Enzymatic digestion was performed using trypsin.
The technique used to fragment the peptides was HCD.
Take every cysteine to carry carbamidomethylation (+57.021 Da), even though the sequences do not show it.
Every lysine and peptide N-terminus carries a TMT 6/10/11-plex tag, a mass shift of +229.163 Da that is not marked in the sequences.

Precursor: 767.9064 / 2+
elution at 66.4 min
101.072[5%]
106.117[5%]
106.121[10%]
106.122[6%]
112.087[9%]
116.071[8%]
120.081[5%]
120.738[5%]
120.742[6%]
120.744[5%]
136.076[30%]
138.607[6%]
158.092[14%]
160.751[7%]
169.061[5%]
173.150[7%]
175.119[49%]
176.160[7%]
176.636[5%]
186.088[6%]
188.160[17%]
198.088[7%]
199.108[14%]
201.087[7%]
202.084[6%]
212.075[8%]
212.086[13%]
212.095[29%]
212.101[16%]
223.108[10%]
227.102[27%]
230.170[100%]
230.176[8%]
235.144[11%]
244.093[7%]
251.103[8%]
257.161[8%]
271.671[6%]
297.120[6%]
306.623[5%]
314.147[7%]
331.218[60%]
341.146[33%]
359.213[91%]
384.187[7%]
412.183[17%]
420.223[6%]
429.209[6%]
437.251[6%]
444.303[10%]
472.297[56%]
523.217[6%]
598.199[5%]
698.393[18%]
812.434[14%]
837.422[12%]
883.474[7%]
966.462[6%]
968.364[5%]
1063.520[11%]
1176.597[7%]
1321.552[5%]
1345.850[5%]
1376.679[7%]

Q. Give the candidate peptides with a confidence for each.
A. ELPENAQSYVR (0.99)

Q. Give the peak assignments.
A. [(101.072, "imm(Q)"), (112.087, "imm(R-NH3)"), (136.076, "imm(Y)"), (158.092, "y1-NH3"), (175.119, "y1"), (186.088, "NA internal"), (199.108, "PE-CO internal"), (223.108, "SY-CO internal"), (227.102, "PE internal"), (230.170, "tag ion"), (244.093, "EN internal"), (251.103, "SY internal"), (257.161, "y2-NH3"), (314.147, "NAQ internal"), (331.218, "a1"), (341.146, "PEN internal"), (359.213, "b1"), (412.183, "PENA internal"), (420.223, "y3-NH3"), (437.251, "y3"), (444.303, "a2"), (472.297, "b2"), (698.393, "b4"), (812.434, "b5"), (837.422, "y7"), (883.474, "b6"), (966.462, "y8"), (1063.520, "y9"), (1176.597, "y10")]